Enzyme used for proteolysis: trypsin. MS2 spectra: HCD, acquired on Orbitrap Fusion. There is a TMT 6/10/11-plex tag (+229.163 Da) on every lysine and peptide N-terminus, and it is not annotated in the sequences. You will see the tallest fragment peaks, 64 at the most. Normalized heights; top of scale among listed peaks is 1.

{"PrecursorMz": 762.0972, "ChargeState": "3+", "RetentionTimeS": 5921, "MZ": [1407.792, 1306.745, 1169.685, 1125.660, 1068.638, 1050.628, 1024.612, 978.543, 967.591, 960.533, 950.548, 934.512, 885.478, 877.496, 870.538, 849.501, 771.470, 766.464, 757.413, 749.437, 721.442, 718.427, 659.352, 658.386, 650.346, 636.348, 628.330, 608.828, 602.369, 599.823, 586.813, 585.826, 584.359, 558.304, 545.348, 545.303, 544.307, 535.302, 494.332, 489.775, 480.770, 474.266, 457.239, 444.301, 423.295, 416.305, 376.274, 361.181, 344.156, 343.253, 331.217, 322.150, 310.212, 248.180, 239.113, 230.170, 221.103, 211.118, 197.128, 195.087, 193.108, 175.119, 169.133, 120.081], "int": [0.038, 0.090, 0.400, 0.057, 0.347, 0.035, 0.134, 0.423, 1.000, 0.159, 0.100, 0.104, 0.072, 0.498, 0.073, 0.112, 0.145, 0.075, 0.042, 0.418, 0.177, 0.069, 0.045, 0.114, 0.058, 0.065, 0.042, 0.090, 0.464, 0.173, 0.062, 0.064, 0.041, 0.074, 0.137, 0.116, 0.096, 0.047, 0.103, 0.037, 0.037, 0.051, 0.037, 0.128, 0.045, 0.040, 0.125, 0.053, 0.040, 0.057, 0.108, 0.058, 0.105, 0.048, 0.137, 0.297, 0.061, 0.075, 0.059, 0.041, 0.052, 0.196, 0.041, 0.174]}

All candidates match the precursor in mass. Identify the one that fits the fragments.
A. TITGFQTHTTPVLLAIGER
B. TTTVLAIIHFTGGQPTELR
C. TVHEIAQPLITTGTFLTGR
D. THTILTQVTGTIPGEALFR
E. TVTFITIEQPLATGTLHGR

A
In terms of matched b and y ions, the counts are 23 for A, 3 for B, 2 for C, 3 for D and 3 for E.

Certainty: secure, 99%
Fragment annotation: 120.08 [immonium F], 169.13 [PV-CO internal], 175.12 [y1], 197.13 [PV internal], 211.12 [TH-CO internal], 221.10 [TH-H2O internal], 230.17 [whole tag], 239.11 [TH internal], 310.21 [PVL internal], 331.22 [b1], 344.16 [y3-NH3], 361.18 [y3], 416.31 [a2], 423.30 [PVLL internal], 444.30 [b2], 457.24 [y4-NH3], 474.27 [y4], 494.33 [PVLLA internal], 545.30 [y5], 545.35 [b3], 558.30 [b8^2], 584.36 [b4-H2O], 599.82 [b9-H2O^2], 602.37 [b4], 608.83 [b9^2], 650.35 [b10-H2O^2], 658.39 [y6], 659.35 [b10^2], 721.44 [a5], 749.44 [b5], 757.41 [b12^2], 771.47 [y7], 849.50 [a6], 870.54 [y8], 877.50 [b6], 950.55 [a7], 960.53 [b7-H2O], 967.59 [y9], 978.54 [b7], 1050.63 [y10-H2O], 1068.64 [y10], 1169.69 [y11], 1306.75 [y12], 1407.79 [y13]